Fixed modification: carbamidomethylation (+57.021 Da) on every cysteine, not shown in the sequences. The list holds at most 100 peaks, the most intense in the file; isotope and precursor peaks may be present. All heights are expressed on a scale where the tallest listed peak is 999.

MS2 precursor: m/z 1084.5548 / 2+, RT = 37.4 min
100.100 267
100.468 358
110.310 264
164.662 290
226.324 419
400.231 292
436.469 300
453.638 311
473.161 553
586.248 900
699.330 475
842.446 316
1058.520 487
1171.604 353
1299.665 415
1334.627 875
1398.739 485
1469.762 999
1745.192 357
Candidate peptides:
* (carb)-DAGEGLLAVQITDQEGKPQR (confidence 0.30)
* something else (confidence 0.70)
Neutral mass: 2167.095 Da
Labelled peaks: 400.231 = y3 | 473.161 = b5 | 586.248 = b6 | 699.330 = b7 | 842.446 = y7 | 1058.520 = y9 | 1171.604 = y10 | 1299.665 = y11 | 1398.739 = y12 | 1469.762 = y13

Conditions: The specimen is from Mus musculus. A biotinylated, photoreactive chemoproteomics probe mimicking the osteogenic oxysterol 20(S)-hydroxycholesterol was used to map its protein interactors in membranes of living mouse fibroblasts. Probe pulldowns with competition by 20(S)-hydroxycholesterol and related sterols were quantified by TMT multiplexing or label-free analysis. Sample conditions: strain: NIH3T3; material: cell lysate; extract: biotinylated 20(S)-hydroxycholesterol probe pulldown. Proteolytic enzyme: trypsin. For these spectra the fragmentation method was HCD.